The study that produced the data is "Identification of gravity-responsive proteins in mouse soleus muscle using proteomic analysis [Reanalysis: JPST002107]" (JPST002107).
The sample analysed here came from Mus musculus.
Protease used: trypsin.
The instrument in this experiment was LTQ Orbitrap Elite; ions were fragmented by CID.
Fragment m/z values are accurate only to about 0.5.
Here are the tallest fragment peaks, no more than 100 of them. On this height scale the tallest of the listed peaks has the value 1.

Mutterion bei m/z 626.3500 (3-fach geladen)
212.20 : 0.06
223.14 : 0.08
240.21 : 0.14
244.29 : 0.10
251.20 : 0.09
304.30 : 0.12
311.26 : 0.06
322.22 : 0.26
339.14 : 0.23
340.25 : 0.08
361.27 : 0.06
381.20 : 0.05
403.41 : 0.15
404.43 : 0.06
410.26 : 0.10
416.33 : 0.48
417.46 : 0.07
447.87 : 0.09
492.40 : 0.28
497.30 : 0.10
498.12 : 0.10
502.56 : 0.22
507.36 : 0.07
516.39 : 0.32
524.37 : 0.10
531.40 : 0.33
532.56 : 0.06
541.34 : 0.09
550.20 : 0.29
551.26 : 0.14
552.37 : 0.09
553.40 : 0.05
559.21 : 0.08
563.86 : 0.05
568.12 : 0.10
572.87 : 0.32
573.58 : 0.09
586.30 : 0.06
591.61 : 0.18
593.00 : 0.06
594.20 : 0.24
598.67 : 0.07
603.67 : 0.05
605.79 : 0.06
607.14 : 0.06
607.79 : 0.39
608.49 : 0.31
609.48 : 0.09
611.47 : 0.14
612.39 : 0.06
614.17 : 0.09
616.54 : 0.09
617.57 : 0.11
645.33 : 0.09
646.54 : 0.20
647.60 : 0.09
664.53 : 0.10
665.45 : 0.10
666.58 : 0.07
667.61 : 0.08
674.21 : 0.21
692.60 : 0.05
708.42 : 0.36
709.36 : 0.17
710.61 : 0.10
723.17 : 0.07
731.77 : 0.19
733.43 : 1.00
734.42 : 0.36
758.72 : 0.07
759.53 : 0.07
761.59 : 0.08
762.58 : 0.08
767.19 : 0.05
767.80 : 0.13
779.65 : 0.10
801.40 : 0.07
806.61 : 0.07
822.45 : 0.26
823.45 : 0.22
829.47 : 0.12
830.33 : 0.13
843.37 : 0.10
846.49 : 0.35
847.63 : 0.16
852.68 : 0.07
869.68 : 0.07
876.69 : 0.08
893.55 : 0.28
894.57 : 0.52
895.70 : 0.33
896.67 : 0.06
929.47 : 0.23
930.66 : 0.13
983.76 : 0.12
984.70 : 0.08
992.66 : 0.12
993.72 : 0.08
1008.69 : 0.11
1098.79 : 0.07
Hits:
  RK[Carbamidomethyl]PLNIDHLSDDKLR - 40%
  [Carbamidomethyl]-RKPLNIDHLSDDKLR - 25%
The peaks do not settle the modification site.
Measured neutral mass: 1876.028 Da
Explained peaks, taking the likeliest candidate: 416.33 = y3, 417.46 = y3 M+1, 447.87 = b7^2, 492.40 = y8^2, 516.39 = b8^2, 524.37 = a4, 531.40 = y4, 532.56 = y4 M+1, 563.86 = b9-18^2, 572.87 = b9^2, 616.54 = b10^2, 646.54 = y5, 647.60 = y5 M+1, 674.21 = b11^2, 733.43 = y6, 734.42 = y6 M+1, 761.59 = b6-18, 779.65 = b6, 829.47 = y7-17, 846.49 = y7, 847.63 = y7 M+1, 894.57 = b7, 895.70 = b7 M+1